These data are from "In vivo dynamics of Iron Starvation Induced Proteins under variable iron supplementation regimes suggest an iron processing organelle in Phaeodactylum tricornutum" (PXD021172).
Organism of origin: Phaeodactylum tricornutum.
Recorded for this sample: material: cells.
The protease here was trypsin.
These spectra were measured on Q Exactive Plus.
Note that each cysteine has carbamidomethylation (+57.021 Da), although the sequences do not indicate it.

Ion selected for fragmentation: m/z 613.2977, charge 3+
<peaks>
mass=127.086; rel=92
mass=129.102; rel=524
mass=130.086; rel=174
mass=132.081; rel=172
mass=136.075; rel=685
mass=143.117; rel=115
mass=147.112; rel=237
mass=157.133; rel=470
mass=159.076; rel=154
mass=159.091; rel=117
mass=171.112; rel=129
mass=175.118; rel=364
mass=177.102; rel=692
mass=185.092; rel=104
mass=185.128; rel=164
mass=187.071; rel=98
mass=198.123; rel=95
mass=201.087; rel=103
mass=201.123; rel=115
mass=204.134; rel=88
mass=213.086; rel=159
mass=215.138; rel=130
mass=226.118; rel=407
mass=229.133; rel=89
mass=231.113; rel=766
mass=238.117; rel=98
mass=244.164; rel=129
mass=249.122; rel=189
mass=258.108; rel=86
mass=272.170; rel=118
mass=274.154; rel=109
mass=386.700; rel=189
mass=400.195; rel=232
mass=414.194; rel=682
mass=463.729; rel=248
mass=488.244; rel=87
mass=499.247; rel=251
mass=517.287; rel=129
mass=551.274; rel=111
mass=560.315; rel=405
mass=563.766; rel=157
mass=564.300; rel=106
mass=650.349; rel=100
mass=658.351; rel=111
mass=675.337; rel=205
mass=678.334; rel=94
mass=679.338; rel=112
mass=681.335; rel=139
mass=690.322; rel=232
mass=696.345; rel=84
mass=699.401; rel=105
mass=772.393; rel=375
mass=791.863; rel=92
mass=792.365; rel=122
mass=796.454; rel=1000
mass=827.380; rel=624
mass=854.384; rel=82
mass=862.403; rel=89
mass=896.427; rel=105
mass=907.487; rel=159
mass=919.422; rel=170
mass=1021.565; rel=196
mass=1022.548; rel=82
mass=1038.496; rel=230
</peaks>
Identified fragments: y_1 +R at 175.118, y_5 at 560.315, y_6 +D at 675.337, y_7 +P at 772.393, y_7++ at 386.700, y_14++ at 791.863, y_15++ +A at 827.380, b_2 +AI at 185.128, b_8 at 862.403, b_9 +G at 919.422, a_2 at 157.133, y_14++ isotope at 792.365
Top candidate: AIANNQVEGFPDTGQVR, carrying a sodium ion in place of a proton (+21.982 Da) at an undetermined site
Conf.: 0.90
Also possible: none found
Species: Phaeodactylum tricornutum
Observed mass: 1836.871 Da